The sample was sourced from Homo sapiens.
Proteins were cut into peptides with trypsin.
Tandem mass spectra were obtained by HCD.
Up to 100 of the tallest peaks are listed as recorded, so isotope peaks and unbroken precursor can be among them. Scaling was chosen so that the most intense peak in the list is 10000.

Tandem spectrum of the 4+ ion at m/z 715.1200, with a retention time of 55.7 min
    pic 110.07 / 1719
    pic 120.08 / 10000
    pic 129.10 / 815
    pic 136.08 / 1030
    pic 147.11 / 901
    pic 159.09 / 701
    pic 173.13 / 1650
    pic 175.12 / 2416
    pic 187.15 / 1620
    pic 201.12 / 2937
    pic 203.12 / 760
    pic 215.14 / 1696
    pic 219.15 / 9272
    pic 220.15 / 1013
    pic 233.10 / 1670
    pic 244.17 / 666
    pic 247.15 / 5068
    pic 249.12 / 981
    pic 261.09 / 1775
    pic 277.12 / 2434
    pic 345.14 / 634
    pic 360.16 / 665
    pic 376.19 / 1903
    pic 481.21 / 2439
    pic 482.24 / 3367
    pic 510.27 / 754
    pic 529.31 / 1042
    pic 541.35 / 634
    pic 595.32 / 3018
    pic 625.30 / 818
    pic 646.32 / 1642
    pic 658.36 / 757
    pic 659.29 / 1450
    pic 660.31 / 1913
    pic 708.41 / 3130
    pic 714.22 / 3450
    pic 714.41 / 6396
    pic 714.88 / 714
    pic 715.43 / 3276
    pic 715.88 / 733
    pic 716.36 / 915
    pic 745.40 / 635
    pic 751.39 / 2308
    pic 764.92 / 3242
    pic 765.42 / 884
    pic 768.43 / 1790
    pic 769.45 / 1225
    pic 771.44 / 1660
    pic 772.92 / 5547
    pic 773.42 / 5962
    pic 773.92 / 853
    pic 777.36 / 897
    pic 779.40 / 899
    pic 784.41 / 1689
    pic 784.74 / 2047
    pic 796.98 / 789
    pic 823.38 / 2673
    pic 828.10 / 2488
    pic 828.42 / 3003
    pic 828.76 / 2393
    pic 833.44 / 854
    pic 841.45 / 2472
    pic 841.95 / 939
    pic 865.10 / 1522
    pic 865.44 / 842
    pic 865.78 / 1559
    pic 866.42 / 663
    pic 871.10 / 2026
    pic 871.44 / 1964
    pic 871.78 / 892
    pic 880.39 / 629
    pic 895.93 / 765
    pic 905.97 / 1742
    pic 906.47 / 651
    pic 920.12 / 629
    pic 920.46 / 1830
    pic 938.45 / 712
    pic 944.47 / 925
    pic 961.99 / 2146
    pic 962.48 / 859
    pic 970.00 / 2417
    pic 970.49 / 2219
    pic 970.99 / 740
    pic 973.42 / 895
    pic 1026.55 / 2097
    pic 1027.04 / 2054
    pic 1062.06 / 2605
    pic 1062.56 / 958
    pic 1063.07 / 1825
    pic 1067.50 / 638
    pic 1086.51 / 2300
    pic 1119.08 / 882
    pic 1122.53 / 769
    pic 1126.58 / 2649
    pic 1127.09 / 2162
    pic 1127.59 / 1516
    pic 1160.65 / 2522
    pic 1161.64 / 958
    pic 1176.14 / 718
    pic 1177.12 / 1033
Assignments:
mz,ion
175.12,y1 +R
482.24,y4 +GYS
595.32,y5 +I
708.41,y6 +L
1160.65,y10
772.92,y13++ +P(+15.99)RD
841.45,y14++ +H
905.97,y15++ +E
970.00,y16++ +Q
1026.55,y17++ +L
1062.06,y18++ +A
1126.58,y19++ +E
751.39,y19+++
784.41,y20+++ +V
828.10,y21+++ +M
871.10,y22+++ +E
920.12,y23+++ +F
247.15,b2 +VF
376.19,b3 +E
219.15,a2
233.10,int(EM-CO)
249.12,int(FE-CO)
261.09,int(EM)
277.12,int(FE)
360.16,int(EMV)
110.07,imm(H)
120.08,imm(F)
136.08,imm(Y)
220.15,a2 13C
773.42,y13++ 13C
773.92,y13++ 13C2
784.74,y20+++ 13C
828.42,y21+++ 13C
828.76,y21+++ 13C2
841.95,y14++ 13C
871.44,y22+++ 13C
871.78,y22+++ 13C2
906.47,y15++ 13C
920.46,y23+++ 13C
970.49,y16++ 13C
970.99,y16++ 13C2
1027.04,y17++ 13C
1062.56,y18++ 13C
1063.07,y18++ 13C2
1127.09,y19++ 13C
1127.59,y19++ 13C2
Top hit: VFEMVEALQEHP(+15.99)RDPNQILIGYSR - 45%; else VFEMVEALQEH(+15.99)PRDPNQILIGYSR - 40%; else VFEMVEALQEHPRDP(+15.99)NQILIGYSR - 10%
From protein: LLGL scribble cell polarity complex component 2 (LLGL2, Q6P1M3) | Residues: 187-210